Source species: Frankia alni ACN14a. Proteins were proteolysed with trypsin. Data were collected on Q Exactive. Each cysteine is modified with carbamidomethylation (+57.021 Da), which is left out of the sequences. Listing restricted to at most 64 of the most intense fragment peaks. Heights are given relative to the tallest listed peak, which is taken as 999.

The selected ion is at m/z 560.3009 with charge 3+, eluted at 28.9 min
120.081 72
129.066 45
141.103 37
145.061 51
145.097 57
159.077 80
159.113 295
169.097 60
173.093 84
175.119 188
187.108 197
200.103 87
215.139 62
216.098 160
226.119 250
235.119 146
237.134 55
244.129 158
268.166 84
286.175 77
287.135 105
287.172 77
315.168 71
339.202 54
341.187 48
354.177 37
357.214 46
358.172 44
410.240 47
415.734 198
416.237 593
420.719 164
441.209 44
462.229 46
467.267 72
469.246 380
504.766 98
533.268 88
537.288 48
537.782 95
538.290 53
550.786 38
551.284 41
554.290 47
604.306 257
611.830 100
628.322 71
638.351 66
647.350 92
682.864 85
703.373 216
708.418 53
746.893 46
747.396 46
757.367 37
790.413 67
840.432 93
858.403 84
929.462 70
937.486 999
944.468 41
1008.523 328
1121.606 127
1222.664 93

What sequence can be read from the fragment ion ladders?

Precursor: m/z 560.3009; charge: 3+; neutral mass: 1677.881 Da.

y ions: C-terminus first, starting mass water plus a proton (19.018):
y1 175.119: +156.101 = R
y ion 462.229: +287.110 = perhaps T + W (order unknown)
y ion 533.268: +71.039 = A
y ion 604.306: +71.038 = A
y ion 703.373: +99.067 = V
y ion 840.432: +137.059 = H
y ion 937.486: +97.054 = P
y ion 1008.523: +71.037 = A
y ion 1121.606: +113.083 = L/I
y ion 1222.664: +101.058 = T
The gap from the last y ion to the whole peptide (MH+) is 456.22, which corresponds to a gap, not read here

b ions read from the N-terminal end; the starting point is a proton (1.007):
b2 187.108: +186.101 = perhaps S + V (order unknown)
b3 244.129: +57.021 = G
b4 315.168: +71.039 = A

From b 315.168, y 1222.664 and the neutral mass: 142.06 = a mass that would fit A + A

So far the sequence reads [186.101 Da]GA[142.06 Da]TLAPHVAA[287.110 Da]R, with masses in place of the unread parts. L is written for L/I.

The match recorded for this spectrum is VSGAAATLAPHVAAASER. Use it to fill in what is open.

The gap of 186.101 is VS, calculated 186.100.
The gap of 142.06 is AA, calculated 142.074.
The gap of 287.110 is ASE, calculated 287.112.
Its calculated mass is 1677.880 Da, and the precursor gives 1677.881.

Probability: 99%
Ion assignments: y9 937.486, y9^2 469.246, y10 1008.523, a2 159.113, y6 604.306, b3-18 226.119, y7 703.373, b2 187.108, y1 175.119, y8^2 420.719, int. SGA 216.098, b3 244.129, int. PH 235.119, y11 1121.606, y2-17 287.135, y12^2 611.830, y10^2 504.766, y12 1222.664, y8 840.432, y13^2 647.350, y5 533.268, int. GAA 200.103, y14^2 682.864, int. AT 173.093, int. ATL-18 268.166, int. AS 159.077, a4 287.172, int. ATL 286.175, b4 315.168, y17^2 790.413, int. TL 215.139, b2-18 169.097, int. AT-28 145.097, int. HV 237.134, int. SG 145.061, int. AATL 357.214, y16^2 13C 747.396, y16^2 746.893, y4 462.229, int. GA 129.066